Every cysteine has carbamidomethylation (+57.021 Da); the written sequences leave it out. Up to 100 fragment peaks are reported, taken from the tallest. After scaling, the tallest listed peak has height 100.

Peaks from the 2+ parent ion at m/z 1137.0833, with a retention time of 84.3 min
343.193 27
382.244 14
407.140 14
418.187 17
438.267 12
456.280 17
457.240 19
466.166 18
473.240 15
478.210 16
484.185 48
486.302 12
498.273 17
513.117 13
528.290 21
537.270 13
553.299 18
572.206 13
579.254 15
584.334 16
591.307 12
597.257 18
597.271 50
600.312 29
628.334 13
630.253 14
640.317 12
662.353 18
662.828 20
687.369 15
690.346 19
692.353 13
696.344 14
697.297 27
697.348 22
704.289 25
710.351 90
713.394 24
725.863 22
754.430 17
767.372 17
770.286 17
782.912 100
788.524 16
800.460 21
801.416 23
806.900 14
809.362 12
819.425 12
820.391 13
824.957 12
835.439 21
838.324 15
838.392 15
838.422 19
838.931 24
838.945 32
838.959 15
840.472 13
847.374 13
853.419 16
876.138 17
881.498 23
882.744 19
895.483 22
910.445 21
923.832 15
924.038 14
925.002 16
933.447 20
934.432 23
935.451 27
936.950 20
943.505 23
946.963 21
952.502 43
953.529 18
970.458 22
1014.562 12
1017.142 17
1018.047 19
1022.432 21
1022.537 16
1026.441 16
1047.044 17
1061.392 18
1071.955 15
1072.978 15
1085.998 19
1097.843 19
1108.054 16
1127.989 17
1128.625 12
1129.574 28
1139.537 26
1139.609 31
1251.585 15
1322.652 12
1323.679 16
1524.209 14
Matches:
1. LAASEAATAISHQAIQILGGMGY, 45%
Labelled peaks: b4 343.19 | y5 484.19 | y6 597.27 | b8-H2O 697.35 | y7 710.35 | y8 838.42 | b17^2 838.95 | b18^2 895.48 | b20-H2O^2 943.51 | b20^2 952.50 | b21^2 1018.05 | y10 1022.54 | b14 1322.65

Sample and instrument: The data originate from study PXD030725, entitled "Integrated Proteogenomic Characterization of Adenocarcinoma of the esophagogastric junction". Organism: Homo sapiens. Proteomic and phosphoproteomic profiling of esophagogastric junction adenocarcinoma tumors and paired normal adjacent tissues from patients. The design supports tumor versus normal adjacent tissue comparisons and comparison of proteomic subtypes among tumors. Sample conditions: material: esophagogastric junction tissue. The protein sample was treated with trypsin for digestion. Acquired on autoflex.